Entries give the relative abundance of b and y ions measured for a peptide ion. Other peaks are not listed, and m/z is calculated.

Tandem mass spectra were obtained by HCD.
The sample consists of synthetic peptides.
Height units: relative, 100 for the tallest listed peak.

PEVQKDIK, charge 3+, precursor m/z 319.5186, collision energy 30
(147.113, 100) "y1+"
(227.103, 98) "b2+"
(260.197, 89) "y2+"
(326.171, 41) "b3+"
(349.179, 22) "b6++"
(375.224, 29) "y3+"
(454.230, 10) "b4+"
(503.319, 17) "y4+"
(631.377, 11) "y5+"
(697.352, 4) "b6+"
(730.446, 2) "y6+"

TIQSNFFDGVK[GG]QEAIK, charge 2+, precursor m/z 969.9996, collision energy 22
(147.113, 15) "y1+"
(215.139, 13) "b2+"
(260.197, 10) "y2+"
(331.234, 11) "y3+"
(343.198, 31) "b3+"
(430.230, 14) "b4+"
(460.277, 18) "y4+"
(544.273, 11) "b5+"
(588.335, 24) "y5+"
(691.341, 28) "b6+"
(798.904, 32) "y13++"
(830.473, 51) "y6+"
(840.405, 14) "b14++"
(862.934, 100) "y14++"
(896.947, 11) "b15++"
(919.476, 7) "y15++"
(929.541, 6) "y7+"
(953.436, 41) "b8+"
(986.563, 64) "y8+"
(1101.590, 41) "y9+"
(1109.526, 15) "b10+"
(1248.658, 55) "y10+"
(1351.664, 9) "b11+"
(1395.727, 34) "y11+"
(1509.770, 8) "y12+"
(1596.802, 27) "y13+"

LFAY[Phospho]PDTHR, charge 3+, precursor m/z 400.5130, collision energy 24
(156.593, 1) "y2++"
(175.119, 6) "y1+"
(207.116, 8) "y3++"
(261.160, 9) "b2+"
(312.178, 4) "y2+"
(313.156, 22) "y5++"
(332.197, 2) "b3+"
(413.226, 13) "y3+"
(434.671, 29) "y6++"
(470.190, 57) "y7++"
(528.253, 6) "y4+"
(543.724, 53) "y8++"
(575.227, 3) "b4+"
(625.305, 100) "y5+"
(868.335, 12) "y6+"
(939.372, 3) "y7+"

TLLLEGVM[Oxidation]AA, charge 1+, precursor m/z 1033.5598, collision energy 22
(308.127, 15) "y3+"
(441.307, 12) "b4+"
(464.217, 37) "y5+"
(570.350, 31) "b5+"
(593.260, 40) "y6+"
(627.371, 21) "b6+"
(706.344, 42) "y7+"
(726.440, 94) "b7+"
(819.428, 29) "y8+"
(873.475, 84) "b8+"
(944.512, 100) "b9+"

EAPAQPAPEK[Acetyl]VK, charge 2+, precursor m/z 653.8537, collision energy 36
(147.113, 4) "y1+"
(201.087, 6) "b2+"
(246.181, 3) "y2+"
(298.140, 3) "b3+"
(357.213, 1) "y6++"
(369.177, 2) "b4+"
(405.740, 4) "y7++"
(416.287, 12) "y3+"
(497.235, 1) "b5+"
(545.329, 4) "y4+"
(553.814, 3) "y10++"
(642.382, 64) "y5+"
(713.419, 13) "y6+"
(810.472, 100) "y7+"
(1009.568, 5) "y9+"
(1106.620, 3) "y10+"

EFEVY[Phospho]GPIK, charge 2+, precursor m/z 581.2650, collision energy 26
(147.113, 20) "y1+"
(260.197, 2) "y2+"
(277.118, 16) "b2+"
(329.154, 2) "y5++"
(357.250, 4) "y3+"
(378.688, 7) "y6++"
(406.161, 9) "b3+"
(414.271, 33) "y4+"
(443.210, 6) "y7++"
(516.744, 6) "y8++"
(657.301, 100) "y5+"
(756.369, 61) "y6+"
(885.412, 25) "y7+"
(1032.480, 1) "y8+"

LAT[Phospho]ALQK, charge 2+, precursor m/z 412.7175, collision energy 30
(147.113, 100) "y1+"
(185.128, 98) "b2+"
(230.150, 18) "y4++"
(275.171, 67) "y2+"
(366.142, 14) "b3+"
(388.255, 42) "y3+"
(459.293, 69) "y4+"
(640.307, 11) "y5+"
(711.344, 43) "y6+"

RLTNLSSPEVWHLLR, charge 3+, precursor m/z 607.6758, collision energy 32
(175.119, 26) "y1+"
(186.124, 1) "b3++"
(269.677, 29) "y4++"
(288.203, 15) "y2+"
(299.687, 6) "b5++"
(343.203, 6) "b6++"
(362.716, 23) "y5++"
(371.240, 3) "b3+"
(401.287, 35) "y3+"
(412.250, 15) "y6++"
(476.772, 4) "y7++"
(485.283, 58) "b4+"
(499.767, 2) "b9++"
(525.298, 67) "y8++"
(538.346, 86) "y4+"
(549.301, 1) "b10++"
(568.814, 10) "y9++"
(598.367, 36) "b5+"
(612.330, 2) "y10++"
(642.341, 4) "b11++"
(685.399, 30) "b6+"
(710.870, 7) "b12++"
(724.425, 100) "y5+"
(767.412, 2) "b13++"
(772.431, 73) "b7+"
(823.494, 45) "y6+"
(952.536, 24) "y7+"
(998.527, 59) "b9+"
(1049.589, 58) "y8+"
(1097.595, 25) "b10+"
(1136.621, 12) "y9+"
(1223.653, 6) "y10+"
(1283.674, 10) "b11+"

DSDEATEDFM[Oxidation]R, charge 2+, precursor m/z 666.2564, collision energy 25
(175.119, 11) "y1+"
(203.066, 13) "b2+"
(318.093, 26) "b3+"
(322.154, 5) "y2+"
(407.674, 2) "y6++"
(443.192, 2) "y7++"
(447.136, 30) "b4+"
(469.223, 13) "y3+"
(518.173, 22) "b5+"
(565.227, 5) "y9++"
(584.250, 31) "y4+"
(608.743, 3) "y10++"
(619.221, 8) "b6+"
(713.292, 38) "y5+"
(748.263, 2) "b7+"
(814.340, 100) "y6+"
(885.377, 65) "y7+"
(1010.359, 2) "b9+"
(1014.420, 19) "y8+"
(1129.447, 14) "y9+"

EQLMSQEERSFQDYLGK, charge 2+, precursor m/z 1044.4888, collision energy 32
(147.113, 18) "y1+"
(204.134, 100) "y2+"
(258.108, 59) "b2+"
(317.218, 55) "y3+"
(371.193, 50) "b3+"
(480.282, 59) "y4+"
(502.233, 9) "b4+"
(595.309, 23) "y5+"
(723.367, 9) "y6+"
(793.876, 9) "y13++"
(804.852, 27) "b13++"
(859.396, 18) "y14++"
(886.383, 9) "b14++"
(915.938, 27) "y15++"
(957.468, 9) "y8+"
(971.436, 9) "b16++"
(979.967, 9) "y16++"
(1113.569, 14) "y9+"
(1131.510, 9) "b9+"
(1218.542, 5) "b10+"
(1242.611, 14) "y10+"
(1365.610, 9) "b11+"
(1371.654, 9) "y11+"
(1493.669, 5) "b12+"
(1499.713, 5) "y12+"
(1586.745, 14) "y13+"
(1608.696, 23) "b13+"
(1717.785, 5) "y14+"

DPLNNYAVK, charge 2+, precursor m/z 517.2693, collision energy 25
(147.113, 28) "y1+"
(213.087, 32) "b2+"
(246.181, 12) "y2+"
(317.218, 9) "y3+"
(326.171, 24) "b3+"
(411.229, 16) "y7++"
(440.214, 8) "b4+"
(459.756, 78) "y8++"
(480.282, 9) "y4+"
(554.257, 4) "b5+"
(594.325, 23) "y5+"
(708.367, 100) "y6+"
(717.320, 5) "b6+"
(788.357, 8) "b7+"
(821.452, 54) "y7+"
(887.426, 11) "b8+"
(918.504, 1) "y8+"

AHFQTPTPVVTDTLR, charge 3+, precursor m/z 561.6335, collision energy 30
(175.119, 9) "y1+"
(209.103, 19) "b2+"
(341.669, 2) "b6++"
(356.172, 9) "b3+"
(389.251, 14) "y3+"
(392.193, 4) "b7++"
(440.719, 8) "b8++"
(450.761, 40) "y8++"
(484.230, 13) "b4+"
(490.253, 3) "b9++"
(504.278, 18) "y4+"
(585.278, 45) "b5+"
(605.325, 66) "y5+"
(682.331, 2) "b6+"
(704.394, 100) "y6+"
(783.378, 28) "b7+"
(803.462, 29) "y7+"
(900.515, 65) "y8+"
(979.500, 13) "b9+"